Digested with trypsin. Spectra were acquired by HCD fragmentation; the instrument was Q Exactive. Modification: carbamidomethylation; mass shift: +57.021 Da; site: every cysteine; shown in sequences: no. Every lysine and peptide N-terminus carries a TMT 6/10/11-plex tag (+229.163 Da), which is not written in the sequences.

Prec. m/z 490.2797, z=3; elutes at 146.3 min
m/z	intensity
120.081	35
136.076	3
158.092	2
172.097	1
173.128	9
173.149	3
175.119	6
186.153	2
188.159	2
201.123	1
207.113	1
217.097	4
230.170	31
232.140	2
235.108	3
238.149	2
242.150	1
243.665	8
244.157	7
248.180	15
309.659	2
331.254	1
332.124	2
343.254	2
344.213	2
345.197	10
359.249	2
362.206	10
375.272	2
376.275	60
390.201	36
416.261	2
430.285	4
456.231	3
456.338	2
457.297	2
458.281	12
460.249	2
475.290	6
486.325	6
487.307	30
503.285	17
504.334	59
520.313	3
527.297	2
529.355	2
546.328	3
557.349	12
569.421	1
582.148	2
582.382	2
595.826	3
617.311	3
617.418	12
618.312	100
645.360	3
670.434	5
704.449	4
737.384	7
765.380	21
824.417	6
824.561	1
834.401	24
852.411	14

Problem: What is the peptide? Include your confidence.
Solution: CLDFSLQK (confident, 99%)

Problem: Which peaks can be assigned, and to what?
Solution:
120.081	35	F immonium
136.076	3	n/a
158.092	2	n/a
172.097	1	n/a
173.128	9	int(SL-28)
173.149	3	n/a
175.119	6	n/a
186.153	2	n/a
188.159	2	n/a
201.123	1	int(SL)
207.113	1	int(FS-28)
217.097	4	int(FS-18)
230.170	31	intact tag
232.140	2	n/a
235.108	3	int(FS)
238.149	2	n/a
242.150	1	int(LQ)
243.665	8	n/a
244.157	7	y2-17(2+)
248.180	15	n/a
309.659	2	n/a
331.254	1	n/a
332.124	2	n/a
343.254	2	n/a
344.213	2	y4-17(2+)
345.197	10	n/a
359.249	2	y1-17
362.206	10	a1
375.272	2	n/a
376.275	60	y1
390.201	36	b1
416.261	2	n/a
430.285	4	n/a
456.231	3	n/a
456.338	2	n/a
457.297	2	n/a
458.281	12	n/a
460.249	2	n/a
475.290	6	a2
486.325	6	y2-18
487.307	30	y2-17
503.285	17	b2
504.334	59	y2
520.313	3	n/a
527.297	2	n/a
529.355	2	n/a
546.328	3	n/a
557.349	12	n/a
569.421	1	n/a
582.148	2	n/a
582.382	2	n/a
595.826	3	n/a
617.311	3	n/a
617.418	12	y3
618.312	100	b3
645.360	3	n/a
670.434	5	n/a
704.449	4	y4
737.384	7	a4
765.380	21	b4
824.417	6	a5
824.561	1	n/a
834.401	24	b5-18
852.411	14	b5

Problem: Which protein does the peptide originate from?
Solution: T-complex protein 1 subunit alpha (TCP1, P17987), residues 236 to 243.

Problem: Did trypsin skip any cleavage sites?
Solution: It has none.

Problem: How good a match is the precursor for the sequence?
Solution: From the calculated m/z, 490.2793, an error of +0.8 ppm follows.

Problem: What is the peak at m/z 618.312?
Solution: m/z 618.312 is assigned as b3, that is, the first 3 residues (CLD), charge 1+.